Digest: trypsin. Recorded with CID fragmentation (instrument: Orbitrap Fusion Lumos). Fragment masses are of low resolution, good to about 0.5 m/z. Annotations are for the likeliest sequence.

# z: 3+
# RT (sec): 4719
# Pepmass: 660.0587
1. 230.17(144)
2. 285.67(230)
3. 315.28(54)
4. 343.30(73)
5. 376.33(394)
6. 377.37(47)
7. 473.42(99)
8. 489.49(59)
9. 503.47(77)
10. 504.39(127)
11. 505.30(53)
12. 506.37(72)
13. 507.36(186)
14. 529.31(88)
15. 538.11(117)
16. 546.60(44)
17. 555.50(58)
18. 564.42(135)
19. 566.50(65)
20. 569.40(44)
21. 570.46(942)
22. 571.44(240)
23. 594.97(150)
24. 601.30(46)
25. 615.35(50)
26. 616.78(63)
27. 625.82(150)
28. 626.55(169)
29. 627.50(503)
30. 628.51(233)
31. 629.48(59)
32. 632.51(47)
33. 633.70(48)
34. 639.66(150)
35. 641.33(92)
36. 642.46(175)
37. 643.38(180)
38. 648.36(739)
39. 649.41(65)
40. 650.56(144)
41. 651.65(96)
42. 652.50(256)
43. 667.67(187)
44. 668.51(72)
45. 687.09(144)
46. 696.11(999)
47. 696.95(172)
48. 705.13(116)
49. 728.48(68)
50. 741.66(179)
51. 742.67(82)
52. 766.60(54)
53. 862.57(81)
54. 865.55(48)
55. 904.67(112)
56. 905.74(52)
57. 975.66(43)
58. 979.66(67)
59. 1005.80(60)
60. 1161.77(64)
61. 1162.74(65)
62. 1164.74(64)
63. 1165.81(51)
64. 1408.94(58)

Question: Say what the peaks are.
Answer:
376.33 → y1+
473.42 → y2+
570.46 → y3+
285.67 → y3++
627.50 → y4+
728.48 → y5+
343.30 → b1+
741.66 → b5+
904.67 → b6+
1005.80 → b7+
503.47 → b7++
625.82 → b10++
1408.94 → b12+
705.13 → b12++
566.50 → b9-H2O++
696.11 → b12-H2O++
315.28 → a1+
538.11 → y9++ or b8-H2O++
667.67 → b11-H2O++ or y11-NH3++
377.37 → y1+ 13C
571.44 → y3+ 13C
742.67 → b5+ 13C
905.74 → b6+ 13C

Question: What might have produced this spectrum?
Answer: [TMT6plex]-LATLIYTSGTTGPPK[TMT6plex] (0.99)

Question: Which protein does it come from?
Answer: Long-chain-fatty-acid CoA ligase (Synpcc7942_0918, Q31PS1), residues 204 to 218.

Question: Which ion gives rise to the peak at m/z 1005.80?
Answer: The ion observed at m/z 1005.80 is b7+. It represents the first 7 residues (LATLIYT), charge 1+.

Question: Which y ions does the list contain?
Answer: y1, y2, y3, y4 and y5.

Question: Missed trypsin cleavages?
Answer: No site was missed.